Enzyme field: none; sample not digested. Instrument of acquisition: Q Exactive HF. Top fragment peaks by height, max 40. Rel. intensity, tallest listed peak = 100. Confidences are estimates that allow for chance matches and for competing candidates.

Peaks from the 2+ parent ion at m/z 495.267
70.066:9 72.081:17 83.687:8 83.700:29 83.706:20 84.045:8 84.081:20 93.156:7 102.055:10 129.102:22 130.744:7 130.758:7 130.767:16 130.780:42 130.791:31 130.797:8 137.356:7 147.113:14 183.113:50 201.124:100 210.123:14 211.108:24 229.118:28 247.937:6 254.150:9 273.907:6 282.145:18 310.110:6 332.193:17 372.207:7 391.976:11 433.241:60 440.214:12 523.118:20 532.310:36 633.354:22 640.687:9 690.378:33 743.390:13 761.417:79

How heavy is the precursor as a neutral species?
It comes to 988.519 Da, via (m/z − 1.00728) × 2.

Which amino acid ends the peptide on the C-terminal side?
Lysine, i.e. K.

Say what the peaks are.
147.113 y1 +K
332.193 y3 +GQ
433.241 y4 +T
532.310 y5 +V
633.354 y6 +T
690.378 y7 +G
761.417 y8 +A
229.118 b2 +EV
129.102 y1-H2O
372.207 y8-H2O^2
211.108 b2-H2O
282.145 b3-H2O
440.214 b5-H2O
102.055 a1
201.124 a2
72.081 V immonium
84.045 E-H2O immonium
84.081 K-NH3 immonium

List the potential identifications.
EVAGTVTGQK
Confidence: very high

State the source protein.
N(6)-adenosine-methyltransferase catalytic subunit METTL3 (METTL3, Q86U44), residues 168 to 177.

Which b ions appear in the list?
b2.

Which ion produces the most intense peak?
The annotation at m/z 201.124 is a2, which stands for the first 2 residues (EV), charge 1+, minus CO.

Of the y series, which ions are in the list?
y1, y3, y4, y5, y6, y7 and y8.